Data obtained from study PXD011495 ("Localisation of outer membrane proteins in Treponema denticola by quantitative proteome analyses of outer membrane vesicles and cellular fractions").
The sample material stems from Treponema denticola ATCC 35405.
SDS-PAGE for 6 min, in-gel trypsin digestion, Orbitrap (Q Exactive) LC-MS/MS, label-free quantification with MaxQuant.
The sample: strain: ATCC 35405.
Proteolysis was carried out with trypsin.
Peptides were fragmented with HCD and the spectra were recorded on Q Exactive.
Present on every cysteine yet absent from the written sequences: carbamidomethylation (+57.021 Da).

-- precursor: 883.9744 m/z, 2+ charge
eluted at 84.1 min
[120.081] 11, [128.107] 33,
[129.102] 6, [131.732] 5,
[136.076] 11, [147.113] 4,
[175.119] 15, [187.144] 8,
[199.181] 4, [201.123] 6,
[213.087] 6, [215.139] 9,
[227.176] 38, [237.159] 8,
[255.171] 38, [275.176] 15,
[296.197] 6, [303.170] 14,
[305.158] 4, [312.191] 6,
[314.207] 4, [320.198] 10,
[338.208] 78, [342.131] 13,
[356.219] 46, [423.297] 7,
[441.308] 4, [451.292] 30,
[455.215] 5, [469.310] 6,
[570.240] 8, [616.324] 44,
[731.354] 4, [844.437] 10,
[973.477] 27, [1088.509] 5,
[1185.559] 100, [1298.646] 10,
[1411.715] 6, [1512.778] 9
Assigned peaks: 175.119 = y1 +R, 616.324 = y4 +FFF, 731.354 = y5 +D, 844.437 = y6 +I, 973.477 = y7 +E, 1088.509 = y8 +D, 1185.559 = y9 +P, 1298.646 = y10 +I, 1512.778 = y12 +TL, 255.171 = b2 +(ac)-LV, 356.219 = b3 +T, 305.158 = y2-NH3, 237.159 = b2-H2O, 338.208 = b3-H2O, 451.292 = b4-H2O, 128.107 = a1, 227.176 = a2, 187.144 = internal TL-CO, 201.123 = internal VT, 213.087 = internal PD, 215.139 = internal TL, 296.197 = internal VTL-H2O, 314.207 = internal VTL, 342.131 = internal PDE, 455.215 = internal IPDE, 570.240 = internal PDEID, 120.081 = imm. F
Top hit: (ac)-LVTLIPDEIDFFFR
Probability correct: 85%
Not ruled out: something else (15%)
Modified residues: acetylation on the N-terminus
Calculated mass: 1765.9291 Da
Bonds covered: 10 of 13
Protein's organism: Treponema denticola
Measured neutral mass: 1765.934 Da